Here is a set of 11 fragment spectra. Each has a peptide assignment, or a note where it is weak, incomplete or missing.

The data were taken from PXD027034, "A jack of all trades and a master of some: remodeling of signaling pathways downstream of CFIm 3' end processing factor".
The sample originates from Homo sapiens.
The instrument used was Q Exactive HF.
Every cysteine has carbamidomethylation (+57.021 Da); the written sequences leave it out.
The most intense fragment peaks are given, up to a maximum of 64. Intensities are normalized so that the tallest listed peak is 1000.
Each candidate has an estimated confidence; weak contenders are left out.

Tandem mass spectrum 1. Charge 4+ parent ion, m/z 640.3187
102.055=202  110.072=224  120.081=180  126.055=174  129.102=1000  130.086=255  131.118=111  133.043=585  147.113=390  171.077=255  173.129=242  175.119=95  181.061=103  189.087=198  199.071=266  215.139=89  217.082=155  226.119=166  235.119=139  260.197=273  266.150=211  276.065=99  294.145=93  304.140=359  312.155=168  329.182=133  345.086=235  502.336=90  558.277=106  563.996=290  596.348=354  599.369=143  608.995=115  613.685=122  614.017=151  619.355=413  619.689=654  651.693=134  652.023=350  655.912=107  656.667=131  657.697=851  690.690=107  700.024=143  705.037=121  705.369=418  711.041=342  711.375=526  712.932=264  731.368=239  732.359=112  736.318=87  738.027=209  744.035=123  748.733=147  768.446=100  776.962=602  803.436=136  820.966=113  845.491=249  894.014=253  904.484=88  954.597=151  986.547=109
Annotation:
ion	m/z
y1 +K	147.113
y2 +L	260.197
y4 +NK	502.336
y8	954.597
y10^2 +SR	599.369
y11^2 +L	655.912
y12^2 +N	712.932
y13^2 +Q	776.962
y14^2 +H	845.491
y14^3	563.996
y15^2 +P	894.014
y15^3	596.348
b2 +ES	217.082
y1-18	129.102
y1-17	130.086
y13-17^2	768.446
b2-18	199.071
b3-18	312.155
a1	102.055
a2	189.087
imm(H)	110.072
imm(C(cam))	133.043
Likeliest peptide: ESLCDS(ph)PHQNLSRPLLENKLK
Est. probability: 0.90
Other candidates: ES(ph)LCDSPHQNLSRPLLENKLK, probability 0.10
The peaks do not settle the modification site.
Calculated mass: 2557.2360 Da; Observed mass: 2557.246 Da

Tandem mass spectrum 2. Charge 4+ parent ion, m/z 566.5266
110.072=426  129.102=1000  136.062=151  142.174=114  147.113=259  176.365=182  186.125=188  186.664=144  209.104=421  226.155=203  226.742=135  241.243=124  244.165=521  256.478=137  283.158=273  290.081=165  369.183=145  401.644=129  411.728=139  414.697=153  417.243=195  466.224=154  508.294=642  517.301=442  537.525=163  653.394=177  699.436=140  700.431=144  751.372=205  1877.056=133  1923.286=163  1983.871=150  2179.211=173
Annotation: -
Likeliest peptide: no peptide assigned
Observed mass: 2262.077 Da

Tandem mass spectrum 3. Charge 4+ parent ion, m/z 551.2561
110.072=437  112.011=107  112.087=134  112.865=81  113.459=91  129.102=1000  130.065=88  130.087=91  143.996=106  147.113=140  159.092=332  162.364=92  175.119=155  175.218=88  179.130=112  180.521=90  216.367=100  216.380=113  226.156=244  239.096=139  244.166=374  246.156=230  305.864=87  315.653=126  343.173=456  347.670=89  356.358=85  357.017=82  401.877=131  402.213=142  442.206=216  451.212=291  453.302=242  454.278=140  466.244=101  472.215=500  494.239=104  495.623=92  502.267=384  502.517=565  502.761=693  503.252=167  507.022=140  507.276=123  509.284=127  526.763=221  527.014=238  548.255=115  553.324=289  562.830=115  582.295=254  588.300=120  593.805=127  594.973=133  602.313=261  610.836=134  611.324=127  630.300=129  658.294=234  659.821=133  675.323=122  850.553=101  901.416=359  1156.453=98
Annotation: -
Likeliest peptide: none found
Observed mass: 2200.995 Da

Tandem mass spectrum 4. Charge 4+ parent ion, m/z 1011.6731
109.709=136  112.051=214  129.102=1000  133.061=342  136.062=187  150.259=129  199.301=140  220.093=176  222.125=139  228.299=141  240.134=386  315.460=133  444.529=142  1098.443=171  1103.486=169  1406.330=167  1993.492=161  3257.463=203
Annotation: -
Likeliest peptide: no peptide assigned
Observed mass: 4042.663 Da

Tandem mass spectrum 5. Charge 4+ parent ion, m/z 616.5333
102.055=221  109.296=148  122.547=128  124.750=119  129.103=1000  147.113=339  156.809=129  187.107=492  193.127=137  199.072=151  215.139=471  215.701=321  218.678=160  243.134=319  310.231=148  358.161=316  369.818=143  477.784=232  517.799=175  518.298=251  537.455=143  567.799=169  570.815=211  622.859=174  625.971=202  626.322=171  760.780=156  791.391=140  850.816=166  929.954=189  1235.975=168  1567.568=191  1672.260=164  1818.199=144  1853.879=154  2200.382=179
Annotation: -
Likeliest peptide: no peptide assigned
Observed mass: 2462.104 Da

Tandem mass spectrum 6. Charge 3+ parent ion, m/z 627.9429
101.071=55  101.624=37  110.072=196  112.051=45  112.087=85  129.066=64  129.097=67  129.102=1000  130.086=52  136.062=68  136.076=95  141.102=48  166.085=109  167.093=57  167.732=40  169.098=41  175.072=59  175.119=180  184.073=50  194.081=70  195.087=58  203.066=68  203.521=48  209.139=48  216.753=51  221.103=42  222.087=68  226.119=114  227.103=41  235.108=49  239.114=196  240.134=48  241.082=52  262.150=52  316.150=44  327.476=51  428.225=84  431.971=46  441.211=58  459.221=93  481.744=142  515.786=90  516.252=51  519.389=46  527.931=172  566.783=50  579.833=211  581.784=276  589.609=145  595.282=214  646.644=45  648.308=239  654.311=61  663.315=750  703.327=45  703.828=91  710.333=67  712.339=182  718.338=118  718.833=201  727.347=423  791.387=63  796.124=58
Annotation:
ion	m/z
y1 +R	175.119
y2 +S	262.150
b2 +SD	203.066
b3^2 +K	166.085
b4 +Q	459.221
y4-18	428.225
y8-98^2	481.744
y10-98^2	581.784
y11-98^2	663.315
y12-98^2	727.347
y13-98^2	791.387
b4-18	441.211
b4-18^2	221.103
b12-98^2	718.338
a2	175.072
parent-98^3	595.282
imm(Q)	101.071
imm(R-17)	112.087
imm(Y)	136.076
b12-98^2 M+1	718.833
Likeliest peptide: SDKQYAENYT(ph)RPSSR
Est. probability: 0.70
Other candidates: SDKQYAENYTRPS(ph)SR, probability 0.20; SDKQYAENYTRPSS(ph)R, probability 0.05
The peaks do not settle the modification site.
Observed mass: 1880.807 Da

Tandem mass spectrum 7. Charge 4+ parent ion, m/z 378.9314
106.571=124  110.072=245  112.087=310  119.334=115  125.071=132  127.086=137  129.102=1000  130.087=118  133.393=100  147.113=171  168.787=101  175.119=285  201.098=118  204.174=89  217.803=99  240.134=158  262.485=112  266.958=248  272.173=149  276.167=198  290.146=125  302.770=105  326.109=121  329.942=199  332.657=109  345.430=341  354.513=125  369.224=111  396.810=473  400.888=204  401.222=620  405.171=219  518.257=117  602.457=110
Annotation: -
Likeliest peptide: none found
Observed mass: 1511.696 Da

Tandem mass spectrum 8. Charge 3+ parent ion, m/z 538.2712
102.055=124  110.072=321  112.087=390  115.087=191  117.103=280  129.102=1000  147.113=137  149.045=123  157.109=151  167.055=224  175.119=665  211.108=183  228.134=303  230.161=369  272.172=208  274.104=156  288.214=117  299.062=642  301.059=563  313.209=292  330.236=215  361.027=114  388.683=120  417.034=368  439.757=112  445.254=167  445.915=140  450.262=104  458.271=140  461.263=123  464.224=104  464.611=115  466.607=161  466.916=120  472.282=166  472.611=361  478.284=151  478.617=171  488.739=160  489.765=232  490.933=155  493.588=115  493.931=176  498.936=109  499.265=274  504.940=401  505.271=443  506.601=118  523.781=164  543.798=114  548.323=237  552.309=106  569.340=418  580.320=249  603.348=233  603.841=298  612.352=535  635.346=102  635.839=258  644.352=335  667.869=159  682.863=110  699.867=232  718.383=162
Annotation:
ion	m/z
y1 +R	175.119
y3^2 +KR	230.161
y8^2	499.265
b2 +VQ	228.134
y1-18	157.109
y2-18	313.209
y8-98^2	450.262
y9-98^2	523.781
y10-98^2	580.320
y11-98^2	644.352
b2-17	211.108
b5-64	552.309
imm(R-17)	112.087
Likeliest peptide: VQQLM(ox)AKGS(ph)DKRR
Est. probability: 0.99
Calculated mass: 1611.7916 Da; Observed mass: 1611.792 Da

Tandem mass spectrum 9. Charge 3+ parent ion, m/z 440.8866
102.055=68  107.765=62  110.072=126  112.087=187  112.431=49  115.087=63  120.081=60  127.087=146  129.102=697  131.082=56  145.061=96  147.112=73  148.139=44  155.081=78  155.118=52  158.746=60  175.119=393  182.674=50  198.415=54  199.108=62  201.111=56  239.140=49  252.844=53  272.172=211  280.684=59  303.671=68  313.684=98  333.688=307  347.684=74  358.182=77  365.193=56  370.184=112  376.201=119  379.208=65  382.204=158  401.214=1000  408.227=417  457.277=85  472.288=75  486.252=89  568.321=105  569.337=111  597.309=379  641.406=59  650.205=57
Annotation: -
Likeliest peptide: no confident match
Observed mass: 1319.638 Da

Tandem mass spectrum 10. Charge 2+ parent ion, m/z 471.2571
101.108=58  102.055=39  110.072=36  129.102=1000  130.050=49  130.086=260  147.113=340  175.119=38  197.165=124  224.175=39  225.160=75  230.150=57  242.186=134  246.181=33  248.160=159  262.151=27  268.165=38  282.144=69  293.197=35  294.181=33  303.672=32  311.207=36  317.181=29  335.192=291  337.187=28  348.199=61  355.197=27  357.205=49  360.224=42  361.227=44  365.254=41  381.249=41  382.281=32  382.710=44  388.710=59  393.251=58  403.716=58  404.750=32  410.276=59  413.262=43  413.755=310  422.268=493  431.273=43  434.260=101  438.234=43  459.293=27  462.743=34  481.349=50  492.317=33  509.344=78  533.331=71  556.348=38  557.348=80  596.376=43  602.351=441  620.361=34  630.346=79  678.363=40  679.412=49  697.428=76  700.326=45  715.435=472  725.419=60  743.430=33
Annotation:
ion	m/z
y1 +K	147.113
b2 +KT	230.150
y1-18	129.102
y1-17	130.086
y2-18	242.186
y5-98	557.348
y7-98	715.435
b7-98	697.428
a1	101.108
parent-98^2	422.268
parent-17^2	462.743
Likeliest peptide: KTGTT(ph)LLK
Est. probability: 0.45
Other candidates: KTGT(ph)TLLK, probability 0.40; KT(ph)GTTLLK, probability 0.15
The peaks do not settle the modification site.
Observed mass: 940.500 Da

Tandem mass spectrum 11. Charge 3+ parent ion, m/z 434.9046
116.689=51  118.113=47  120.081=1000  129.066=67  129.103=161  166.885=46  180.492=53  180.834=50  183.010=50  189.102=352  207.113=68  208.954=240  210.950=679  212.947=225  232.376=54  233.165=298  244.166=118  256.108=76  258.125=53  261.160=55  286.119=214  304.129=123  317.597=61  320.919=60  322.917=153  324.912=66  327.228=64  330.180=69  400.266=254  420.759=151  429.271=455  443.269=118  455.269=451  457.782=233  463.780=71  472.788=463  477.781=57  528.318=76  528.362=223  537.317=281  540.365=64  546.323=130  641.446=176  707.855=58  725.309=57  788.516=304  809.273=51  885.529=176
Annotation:
ion	m/z
y2 +PK	244.166
y3 +R	400.266
y4 +K	528.362
y5 +L	641.446
y6 +F	788.516
b2 +LF	261.160
y1-18	129.103
y7-98^2	429.271
y8-98^2	472.788
y9-98^2	546.323
b3-18	330.180
a2	233.165
imm(F)	120.081
Likeliest peptide: LFSS(ph)FLKRPK
Est. probability: 0.75
Other candidates: LFS(ph)SFLKRPK, probability 0.25
The peaks do not settle the modification site.
Observed mass: 1301.692 Da